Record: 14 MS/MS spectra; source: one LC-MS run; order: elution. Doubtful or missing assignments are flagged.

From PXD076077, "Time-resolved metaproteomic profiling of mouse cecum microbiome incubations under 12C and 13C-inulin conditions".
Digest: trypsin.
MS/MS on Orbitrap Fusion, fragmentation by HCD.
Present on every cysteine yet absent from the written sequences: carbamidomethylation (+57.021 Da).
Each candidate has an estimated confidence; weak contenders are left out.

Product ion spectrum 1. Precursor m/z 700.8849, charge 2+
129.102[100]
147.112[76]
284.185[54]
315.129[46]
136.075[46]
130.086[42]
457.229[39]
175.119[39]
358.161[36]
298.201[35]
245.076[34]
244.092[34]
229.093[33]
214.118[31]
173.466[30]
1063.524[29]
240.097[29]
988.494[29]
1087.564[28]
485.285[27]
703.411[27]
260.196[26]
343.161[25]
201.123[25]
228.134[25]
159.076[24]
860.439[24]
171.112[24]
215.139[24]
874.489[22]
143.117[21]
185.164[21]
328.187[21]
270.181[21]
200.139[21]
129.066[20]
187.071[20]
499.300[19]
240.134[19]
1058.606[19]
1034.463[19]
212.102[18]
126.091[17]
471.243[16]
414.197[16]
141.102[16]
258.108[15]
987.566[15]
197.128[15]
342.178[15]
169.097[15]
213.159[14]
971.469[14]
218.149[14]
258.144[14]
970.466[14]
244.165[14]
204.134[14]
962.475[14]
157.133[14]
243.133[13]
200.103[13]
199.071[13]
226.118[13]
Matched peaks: 147.112 = y1 +K, 260.196 = y2 +I, 874.489 = y7, 987.566 = y8 +L, 1058.606 = y9 +A, 214.118 = b2 +VN, 343.161 = b3 +E, 414.197 = b4 +A, 129.102 = y1-H2O, 130.086 = y1-NH3, 485.285 = y8-H2O^2
Call: VNEALEKDEIIK
Estimated confidence: highly likely
Alternatives: none

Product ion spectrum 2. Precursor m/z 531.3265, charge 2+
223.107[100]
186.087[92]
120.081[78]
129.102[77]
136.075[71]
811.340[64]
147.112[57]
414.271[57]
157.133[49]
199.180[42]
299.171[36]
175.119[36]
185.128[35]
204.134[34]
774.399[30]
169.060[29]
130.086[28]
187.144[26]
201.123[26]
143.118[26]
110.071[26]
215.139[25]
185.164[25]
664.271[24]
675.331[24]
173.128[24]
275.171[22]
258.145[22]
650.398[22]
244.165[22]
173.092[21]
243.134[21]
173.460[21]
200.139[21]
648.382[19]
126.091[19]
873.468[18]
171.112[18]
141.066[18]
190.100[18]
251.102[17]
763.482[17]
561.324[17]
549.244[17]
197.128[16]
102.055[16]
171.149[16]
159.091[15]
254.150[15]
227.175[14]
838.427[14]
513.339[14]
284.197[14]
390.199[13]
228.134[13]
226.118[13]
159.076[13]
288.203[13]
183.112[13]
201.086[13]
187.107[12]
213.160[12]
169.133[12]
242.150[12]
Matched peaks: 147.112 = y1 +K, 204.134 = y2 +G, 414.271 = y4 +PI, 513.339 = y5 +V, 650.398 = y6 +H, 763.482 = y7 +I, 186.087 = b2 +AN, 299.171 = b3 +I, 648.382 = b6 +IHV, 129.102 = y1-H2O, 130.086 = y1-NH3, 187.107 = y2-NH3, 169.060 = b2-NH3, 110.071 = imm(H)
Call: ANIIHVPIGK
Estimated confidence: highly likely
Alternatives: none

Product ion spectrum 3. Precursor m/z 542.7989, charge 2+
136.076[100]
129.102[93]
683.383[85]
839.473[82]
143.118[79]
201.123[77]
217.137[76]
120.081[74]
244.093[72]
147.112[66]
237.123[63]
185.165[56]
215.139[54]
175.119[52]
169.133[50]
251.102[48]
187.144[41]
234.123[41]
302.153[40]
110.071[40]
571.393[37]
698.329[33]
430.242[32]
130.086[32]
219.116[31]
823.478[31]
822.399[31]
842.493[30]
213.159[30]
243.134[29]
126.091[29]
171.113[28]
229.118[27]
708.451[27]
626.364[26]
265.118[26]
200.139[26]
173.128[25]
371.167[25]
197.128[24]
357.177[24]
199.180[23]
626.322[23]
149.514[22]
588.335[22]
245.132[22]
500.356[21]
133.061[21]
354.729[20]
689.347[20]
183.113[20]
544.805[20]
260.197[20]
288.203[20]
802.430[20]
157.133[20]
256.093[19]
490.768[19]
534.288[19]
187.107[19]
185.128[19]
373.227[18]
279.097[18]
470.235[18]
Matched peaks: 175.119 = y1 +R, 288.203 = y2 +L, 500.356 = y4 +LV, 571.393 = y5 +A, 708.451 = y6 +H, 354.729 = y6^2, 823.478 = y7 +D, 698.329 = b6, 234.123 = a2, 534.288 = parent-NH3^2, 110.071 = imm(H), 120.081 = imm(F)
Call: NFDHALVLR
Estimated confidence: highly likely
Alternatives: none
Probable co-eluting peptide: IMGVGPVPASR/2 at m/z 542.30, with 245.132 = b2, 302.153 = b3, 430.242 = y4, 626.364 = y6, 683.383 = y7, 839.473 = y9

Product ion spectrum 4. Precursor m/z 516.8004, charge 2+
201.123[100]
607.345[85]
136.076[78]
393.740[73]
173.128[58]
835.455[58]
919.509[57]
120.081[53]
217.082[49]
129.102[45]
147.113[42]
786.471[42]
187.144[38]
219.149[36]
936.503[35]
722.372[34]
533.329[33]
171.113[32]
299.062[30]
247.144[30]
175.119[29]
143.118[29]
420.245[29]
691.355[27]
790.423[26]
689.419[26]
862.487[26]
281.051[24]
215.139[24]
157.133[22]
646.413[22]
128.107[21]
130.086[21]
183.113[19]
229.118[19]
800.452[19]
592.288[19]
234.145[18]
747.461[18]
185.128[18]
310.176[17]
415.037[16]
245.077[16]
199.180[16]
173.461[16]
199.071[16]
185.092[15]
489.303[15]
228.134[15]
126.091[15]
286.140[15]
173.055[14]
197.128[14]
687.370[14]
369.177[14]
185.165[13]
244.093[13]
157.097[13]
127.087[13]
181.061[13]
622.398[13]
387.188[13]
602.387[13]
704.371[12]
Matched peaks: 147.113 = y1 +K, 234.145 = y2 +S, 420.245 = y4 +SV, 533.329 = y5 +L, 646.413 = y6 +I, 173.055 = b2 +GD, 387.188 = b4 +TI, 129.102 = y1-H2O, 130.086 = y1-NH3, 369.177 = b4-H2O
Call: GDTIILSVSK
Estimated confidence: more likely than not
Alternatives: GDITILSVSK [less likely]
Two adjacent residues could be the other way round.

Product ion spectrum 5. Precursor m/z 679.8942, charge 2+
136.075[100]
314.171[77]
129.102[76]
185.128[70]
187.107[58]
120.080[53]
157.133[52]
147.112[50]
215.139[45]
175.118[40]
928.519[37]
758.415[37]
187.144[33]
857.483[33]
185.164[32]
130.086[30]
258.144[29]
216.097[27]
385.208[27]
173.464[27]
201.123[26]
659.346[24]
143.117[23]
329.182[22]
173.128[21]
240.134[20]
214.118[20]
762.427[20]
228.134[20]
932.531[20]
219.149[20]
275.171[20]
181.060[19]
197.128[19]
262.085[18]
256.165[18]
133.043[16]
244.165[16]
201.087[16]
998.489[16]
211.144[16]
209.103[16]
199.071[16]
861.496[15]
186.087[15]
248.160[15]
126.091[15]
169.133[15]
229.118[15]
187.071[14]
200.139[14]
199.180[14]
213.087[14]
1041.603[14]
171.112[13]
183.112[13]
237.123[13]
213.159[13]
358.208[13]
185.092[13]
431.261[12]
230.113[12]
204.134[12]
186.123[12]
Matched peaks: none made
Call: unknown

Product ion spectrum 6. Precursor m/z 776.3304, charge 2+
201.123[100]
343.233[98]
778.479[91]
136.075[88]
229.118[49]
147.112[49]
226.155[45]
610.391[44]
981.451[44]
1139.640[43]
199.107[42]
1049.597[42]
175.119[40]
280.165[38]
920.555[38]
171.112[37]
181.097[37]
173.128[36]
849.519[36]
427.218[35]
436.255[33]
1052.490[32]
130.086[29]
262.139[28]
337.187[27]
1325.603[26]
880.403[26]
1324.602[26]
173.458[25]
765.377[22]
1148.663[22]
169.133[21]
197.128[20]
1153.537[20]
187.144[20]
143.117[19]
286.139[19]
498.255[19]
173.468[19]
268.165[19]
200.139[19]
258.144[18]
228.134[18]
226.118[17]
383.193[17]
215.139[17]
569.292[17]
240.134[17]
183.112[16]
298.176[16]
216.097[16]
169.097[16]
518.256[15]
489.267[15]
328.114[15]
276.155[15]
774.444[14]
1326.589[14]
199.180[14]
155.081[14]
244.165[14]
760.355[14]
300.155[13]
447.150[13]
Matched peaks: none made
Call: no confident match

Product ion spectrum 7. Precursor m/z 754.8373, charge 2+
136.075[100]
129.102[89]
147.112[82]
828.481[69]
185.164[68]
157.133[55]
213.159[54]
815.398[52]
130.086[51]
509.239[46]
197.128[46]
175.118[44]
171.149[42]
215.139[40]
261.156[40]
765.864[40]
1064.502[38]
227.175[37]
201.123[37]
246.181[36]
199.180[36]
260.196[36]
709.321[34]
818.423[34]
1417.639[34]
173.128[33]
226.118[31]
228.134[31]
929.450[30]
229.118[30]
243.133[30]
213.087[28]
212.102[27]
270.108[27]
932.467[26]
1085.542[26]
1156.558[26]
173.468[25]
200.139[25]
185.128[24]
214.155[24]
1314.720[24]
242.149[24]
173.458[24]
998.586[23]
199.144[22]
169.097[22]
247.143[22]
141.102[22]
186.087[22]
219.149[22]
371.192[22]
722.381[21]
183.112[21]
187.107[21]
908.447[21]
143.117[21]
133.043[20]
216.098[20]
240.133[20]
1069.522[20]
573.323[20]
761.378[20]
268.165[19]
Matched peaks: 147.112 = y1 +K, 260.196 = y2 +L, 818.423 = y8, 242.149 = b2 +QL, 371.192 = b3 +E, 129.102 = y1-H2O, 130.086 = y1-NH3, 214.155 = a2, 133.043 = imm(C(cam))
Call: QLECCSGDLADLK
Estimated confidence: more likely than not
Alternatives: none

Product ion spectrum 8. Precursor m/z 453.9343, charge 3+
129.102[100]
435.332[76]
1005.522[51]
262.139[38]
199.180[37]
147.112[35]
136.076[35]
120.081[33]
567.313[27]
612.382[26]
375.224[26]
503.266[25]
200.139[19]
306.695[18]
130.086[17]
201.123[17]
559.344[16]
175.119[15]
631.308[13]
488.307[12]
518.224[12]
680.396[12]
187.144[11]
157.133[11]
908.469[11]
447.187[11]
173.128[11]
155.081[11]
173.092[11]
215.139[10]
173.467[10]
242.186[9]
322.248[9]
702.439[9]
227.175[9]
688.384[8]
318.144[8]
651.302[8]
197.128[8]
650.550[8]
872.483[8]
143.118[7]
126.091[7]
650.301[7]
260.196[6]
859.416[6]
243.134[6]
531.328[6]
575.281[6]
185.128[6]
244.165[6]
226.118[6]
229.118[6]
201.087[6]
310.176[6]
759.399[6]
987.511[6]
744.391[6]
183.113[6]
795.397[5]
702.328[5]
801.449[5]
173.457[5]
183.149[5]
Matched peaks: 147.112 = y1 +K, 260.196 = y2 +L, 187.144 = y3^2 +L, 244.165 = y4^2 +N, 908.469 = y7 +EEY, 1005.522 = y8 +P, 503.266 = y8^2, 242.186 = b2 +KL, 987.511 = b8, 129.102 = y1-H2O, 130.086 = y1-NH3, 680.396 = parent^2, 136.076 = imm(Y)
Call: KLLPEEYNLLK
Estimated confidence: highly likely
Alternatives: none

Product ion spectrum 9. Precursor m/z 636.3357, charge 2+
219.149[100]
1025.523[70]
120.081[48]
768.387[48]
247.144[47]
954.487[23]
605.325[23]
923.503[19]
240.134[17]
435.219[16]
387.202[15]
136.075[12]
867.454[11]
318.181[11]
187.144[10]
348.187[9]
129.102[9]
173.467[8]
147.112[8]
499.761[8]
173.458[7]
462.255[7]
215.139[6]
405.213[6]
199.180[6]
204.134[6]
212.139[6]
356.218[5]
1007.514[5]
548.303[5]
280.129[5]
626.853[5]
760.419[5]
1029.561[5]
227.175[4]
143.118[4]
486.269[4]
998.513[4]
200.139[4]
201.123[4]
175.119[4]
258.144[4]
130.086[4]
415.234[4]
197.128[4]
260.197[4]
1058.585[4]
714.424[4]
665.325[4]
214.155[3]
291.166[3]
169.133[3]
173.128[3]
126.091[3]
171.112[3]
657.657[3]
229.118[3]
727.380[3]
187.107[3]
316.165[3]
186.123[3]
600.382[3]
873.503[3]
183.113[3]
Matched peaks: 147.112 = y1 +K, 204.134 = y2 +G, 1025.523 = y9, 247.144 = b2 +FV, 954.487 = b8, 129.102 = y1-H2O, 130.086 = y1-NH3, 186.123 = y2-H2O, 187.107 = y2-NH3, 1007.514 = y9-H2O, 316.165 = b3-H2O, 219.149 = a2, 240.134 = internal KE-H2O, 258.144 = internal KE, 120.081 = imm(F), 136.075 = imm(Y)
Call: FVSSKEIYNGK
Estimated confidence: about even
Alternatives: none

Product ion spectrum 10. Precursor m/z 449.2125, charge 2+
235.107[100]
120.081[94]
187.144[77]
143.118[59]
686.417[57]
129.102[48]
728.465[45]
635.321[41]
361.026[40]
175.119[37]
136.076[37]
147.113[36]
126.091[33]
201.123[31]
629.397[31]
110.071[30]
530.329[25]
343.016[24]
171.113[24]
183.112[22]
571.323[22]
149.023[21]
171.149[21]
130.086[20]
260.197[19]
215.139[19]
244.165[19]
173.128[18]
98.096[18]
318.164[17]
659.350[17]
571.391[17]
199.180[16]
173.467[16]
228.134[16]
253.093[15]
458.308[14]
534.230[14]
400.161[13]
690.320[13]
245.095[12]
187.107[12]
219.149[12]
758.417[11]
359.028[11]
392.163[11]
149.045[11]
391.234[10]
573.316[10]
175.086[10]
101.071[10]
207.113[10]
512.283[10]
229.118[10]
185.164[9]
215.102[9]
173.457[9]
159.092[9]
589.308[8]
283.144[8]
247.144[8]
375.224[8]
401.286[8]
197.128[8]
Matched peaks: none made
Call: no reliable match

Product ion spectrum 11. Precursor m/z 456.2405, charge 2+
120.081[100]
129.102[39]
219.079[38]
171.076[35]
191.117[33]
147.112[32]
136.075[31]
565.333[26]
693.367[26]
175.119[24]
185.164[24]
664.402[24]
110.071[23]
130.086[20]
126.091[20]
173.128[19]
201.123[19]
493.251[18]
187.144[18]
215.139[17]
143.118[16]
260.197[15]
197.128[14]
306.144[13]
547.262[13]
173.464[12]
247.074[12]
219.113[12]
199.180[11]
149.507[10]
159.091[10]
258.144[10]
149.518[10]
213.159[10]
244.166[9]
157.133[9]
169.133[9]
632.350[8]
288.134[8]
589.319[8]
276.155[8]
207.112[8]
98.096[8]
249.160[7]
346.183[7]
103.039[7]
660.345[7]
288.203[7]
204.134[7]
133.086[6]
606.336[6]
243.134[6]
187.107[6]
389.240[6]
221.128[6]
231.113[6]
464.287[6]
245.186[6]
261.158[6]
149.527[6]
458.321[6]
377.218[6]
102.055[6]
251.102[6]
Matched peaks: 175.119 = y1 +R, 346.183 = y3 +GN, 493.251 = y4 +F, 606.336 = y5 +L, 693.367 = y6 +S, 219.113 = b2 +AF, 306.144 = b3 +S, 288.134 = b3-H2O, 191.117 = a2, 120.081 = imm(F)
Call: AFSLFGNR
Estimated confidence: more likely than not
Alternatives: none

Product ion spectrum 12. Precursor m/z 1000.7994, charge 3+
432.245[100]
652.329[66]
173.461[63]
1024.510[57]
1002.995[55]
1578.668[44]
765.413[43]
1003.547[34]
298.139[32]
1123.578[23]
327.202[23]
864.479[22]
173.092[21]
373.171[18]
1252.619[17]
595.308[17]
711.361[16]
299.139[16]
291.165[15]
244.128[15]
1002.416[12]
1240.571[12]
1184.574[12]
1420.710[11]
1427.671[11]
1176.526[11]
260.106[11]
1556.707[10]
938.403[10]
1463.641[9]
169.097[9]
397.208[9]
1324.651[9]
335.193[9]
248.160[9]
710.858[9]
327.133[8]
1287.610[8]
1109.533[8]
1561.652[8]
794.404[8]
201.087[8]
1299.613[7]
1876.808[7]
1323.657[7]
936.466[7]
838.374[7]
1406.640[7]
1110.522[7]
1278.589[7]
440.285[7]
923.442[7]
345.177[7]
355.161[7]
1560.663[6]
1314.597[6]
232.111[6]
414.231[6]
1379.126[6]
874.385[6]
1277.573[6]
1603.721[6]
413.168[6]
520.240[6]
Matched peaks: none made
Call: no reliable match

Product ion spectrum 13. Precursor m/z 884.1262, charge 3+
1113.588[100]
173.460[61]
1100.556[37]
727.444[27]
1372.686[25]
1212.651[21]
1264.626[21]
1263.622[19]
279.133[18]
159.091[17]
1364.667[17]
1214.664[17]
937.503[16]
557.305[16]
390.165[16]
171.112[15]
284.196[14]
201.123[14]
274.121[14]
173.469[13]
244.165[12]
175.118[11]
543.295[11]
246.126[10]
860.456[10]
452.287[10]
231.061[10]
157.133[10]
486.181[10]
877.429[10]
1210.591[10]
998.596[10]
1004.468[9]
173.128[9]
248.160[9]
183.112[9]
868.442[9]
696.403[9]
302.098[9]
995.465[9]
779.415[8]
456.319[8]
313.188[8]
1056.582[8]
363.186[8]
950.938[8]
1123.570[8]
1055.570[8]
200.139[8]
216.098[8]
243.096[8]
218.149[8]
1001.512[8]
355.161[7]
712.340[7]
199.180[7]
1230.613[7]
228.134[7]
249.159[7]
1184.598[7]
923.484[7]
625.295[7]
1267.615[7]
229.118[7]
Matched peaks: none made
Call: no confident match

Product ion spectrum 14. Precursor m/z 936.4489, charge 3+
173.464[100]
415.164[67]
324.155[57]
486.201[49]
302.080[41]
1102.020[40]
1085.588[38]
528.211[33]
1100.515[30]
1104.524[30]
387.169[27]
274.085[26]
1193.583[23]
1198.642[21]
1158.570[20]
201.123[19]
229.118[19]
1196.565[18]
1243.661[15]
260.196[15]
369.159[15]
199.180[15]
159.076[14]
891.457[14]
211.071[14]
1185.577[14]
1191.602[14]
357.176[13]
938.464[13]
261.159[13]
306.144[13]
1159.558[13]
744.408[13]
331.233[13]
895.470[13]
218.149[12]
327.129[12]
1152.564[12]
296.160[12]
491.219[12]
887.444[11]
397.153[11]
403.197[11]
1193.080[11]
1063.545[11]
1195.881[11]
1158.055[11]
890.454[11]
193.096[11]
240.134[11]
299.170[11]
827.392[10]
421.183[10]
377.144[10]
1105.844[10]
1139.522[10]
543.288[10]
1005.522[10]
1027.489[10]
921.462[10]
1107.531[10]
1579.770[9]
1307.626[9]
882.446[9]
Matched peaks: none made
Call: unassigned